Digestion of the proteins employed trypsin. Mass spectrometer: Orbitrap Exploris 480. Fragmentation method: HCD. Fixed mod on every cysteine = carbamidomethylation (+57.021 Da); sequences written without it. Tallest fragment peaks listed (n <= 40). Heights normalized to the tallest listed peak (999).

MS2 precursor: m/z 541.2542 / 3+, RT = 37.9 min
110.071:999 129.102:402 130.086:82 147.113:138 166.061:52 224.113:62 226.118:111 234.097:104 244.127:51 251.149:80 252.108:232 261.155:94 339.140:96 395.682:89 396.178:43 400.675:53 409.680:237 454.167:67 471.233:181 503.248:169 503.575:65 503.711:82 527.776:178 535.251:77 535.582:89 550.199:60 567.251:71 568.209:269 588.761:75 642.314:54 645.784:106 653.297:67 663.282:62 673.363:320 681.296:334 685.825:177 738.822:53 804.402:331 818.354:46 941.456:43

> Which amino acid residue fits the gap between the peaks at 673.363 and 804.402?
The two peaks differ by 131.039; this matches methionine (M), residue mass 131.040.

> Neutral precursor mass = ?
(m/z − 1.00728) × 3 = 1620.741 Da.

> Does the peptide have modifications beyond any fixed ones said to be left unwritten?
No modifications to list.

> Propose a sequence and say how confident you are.
GGHSGGDIHMGLGNANK
Confidence: 0.99
Also possible: none in contention

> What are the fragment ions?
110.07 is imm(H); 129.10 is y1-H2O+; 681.30 is b8+; 804.40 is y8+; 673.36 is y7+; 568.21 is b7+; 409.68 is b9++; 252.11 is b3+; 471.23 is y9++; 527.78 is y10++; 685.83 is y14++; 147.11 is y1+; 645.78 is b14++; 234.10 is b3-H2O+; 339.14 is b4+; 261.16 is y2+; 535.58 is precursor-NH3+++; 503.71 is b11++; 130.09 is y1-NH3+; 251.15 is internal IH; 535.25 is precursor-H2O+++; 588.76 is b13++; 653.30 is a8+; 224.11 is a3+; 663.28 is b8-H2O+; 550.20 is b7-H2O+; 642.31 is y13++; 400.68 is b9-H2O++; 244.13 is y2-NH3+; 818.35 is b9+; 941.46 is y9+

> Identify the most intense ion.
m/z 110.071 is labelled imm(H), which refers to the immonium ion of histidine.